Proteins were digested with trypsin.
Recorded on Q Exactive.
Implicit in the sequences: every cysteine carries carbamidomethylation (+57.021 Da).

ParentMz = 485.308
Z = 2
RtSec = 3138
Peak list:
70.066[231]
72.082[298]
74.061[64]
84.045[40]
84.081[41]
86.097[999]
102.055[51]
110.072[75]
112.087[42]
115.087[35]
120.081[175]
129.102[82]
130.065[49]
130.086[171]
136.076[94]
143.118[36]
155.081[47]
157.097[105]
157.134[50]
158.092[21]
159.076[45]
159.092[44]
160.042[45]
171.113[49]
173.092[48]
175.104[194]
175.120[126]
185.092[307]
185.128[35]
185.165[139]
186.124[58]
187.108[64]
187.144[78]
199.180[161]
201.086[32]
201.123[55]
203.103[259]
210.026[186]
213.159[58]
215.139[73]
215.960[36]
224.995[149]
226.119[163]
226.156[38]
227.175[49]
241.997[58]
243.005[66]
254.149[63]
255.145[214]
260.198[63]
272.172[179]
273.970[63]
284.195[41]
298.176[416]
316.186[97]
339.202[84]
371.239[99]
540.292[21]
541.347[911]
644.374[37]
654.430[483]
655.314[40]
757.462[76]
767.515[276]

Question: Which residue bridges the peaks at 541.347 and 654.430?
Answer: The step is 113.083; leucine or isoleucine (L/I) has residue mass 113.084 and matches it.

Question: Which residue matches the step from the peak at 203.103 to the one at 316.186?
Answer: The two peaks differ by 113.083; this matches leucine or isoleucine (L/I), residue mass 113.084.

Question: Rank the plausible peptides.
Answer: {"TTLLGLVPR": "secure, 99%"}

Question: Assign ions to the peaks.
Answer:
* 86.097 = immonium L/I
* 541.347 = y5
* 654.430 = y6
* 298.176 = b3-H2O
* 185.092 = b2-H2O
* 72.082 = immonium V
* 767.515 = y7
* 203.103 = b2
* 70.066 = immonium P
* 255.145 = y2-NH3
* 272.172 = y2
* 199.180 = int LL-CO
* 185.165 = int LV-CO
* 175.120 = y1
* 371.239 = y3
* 316.186 = b3
* 187.144 = int TL-CO
* 215.139 = int TL
* 74.061 = a1
* 213.159 = int LV
* 171.113 = int LG
* 227.175 = int LL
* 112.087 = immonium R-NH3
* 284.195 = int LLG
* 143.118 = int LG-CO
* 158.092 = y1-NH3

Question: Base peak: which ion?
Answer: Peak at m/z 86.097, assigned immonium L/I: the immonium ion of leucine or isoleucine.

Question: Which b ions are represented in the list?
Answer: b2 and b3.

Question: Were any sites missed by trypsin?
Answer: Zero missed sites.